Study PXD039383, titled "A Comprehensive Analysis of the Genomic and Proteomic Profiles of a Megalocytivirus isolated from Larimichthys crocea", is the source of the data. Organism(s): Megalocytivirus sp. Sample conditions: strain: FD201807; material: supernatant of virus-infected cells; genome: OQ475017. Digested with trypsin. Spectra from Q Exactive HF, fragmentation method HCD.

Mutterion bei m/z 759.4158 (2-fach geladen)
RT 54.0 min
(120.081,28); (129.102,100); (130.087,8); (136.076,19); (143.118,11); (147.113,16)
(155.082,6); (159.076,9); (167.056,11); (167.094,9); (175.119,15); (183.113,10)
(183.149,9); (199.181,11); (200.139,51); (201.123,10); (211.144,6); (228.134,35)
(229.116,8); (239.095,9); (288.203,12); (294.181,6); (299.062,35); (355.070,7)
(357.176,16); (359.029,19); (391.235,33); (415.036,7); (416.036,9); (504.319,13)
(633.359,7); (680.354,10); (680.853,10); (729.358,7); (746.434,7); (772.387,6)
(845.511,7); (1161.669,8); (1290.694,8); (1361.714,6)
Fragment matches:
a1: 129.102
a2: 200.139
b2: 228.134
y3: 391.235
Imm-F: 120.081
y1: 147.113
b3: 357.176
y4: 504.319
int(LP-CO): 183.149
y11: 1290.694
y1-NH3: 130.087
y6: 746.434
y7: 845.511
y5: 633.359
b7: 772.387
y2: 294.181
int(LP): 211.144
y12: 1361.714
Likeliest peptide: (+57.02)-VAESTQVLELPFK (0.85)
PTMs: carbamidomethylation on the N-terminus; Calculated monoisotopic mass: 1516.8137 Da; Share of listed intensity explained: 59%; Cleavages seen: 10 of 12; From protein: Antithrombin-III (SERPINC1, P41361); Location: 296-308; Residues the ladder does not order: S4-Q6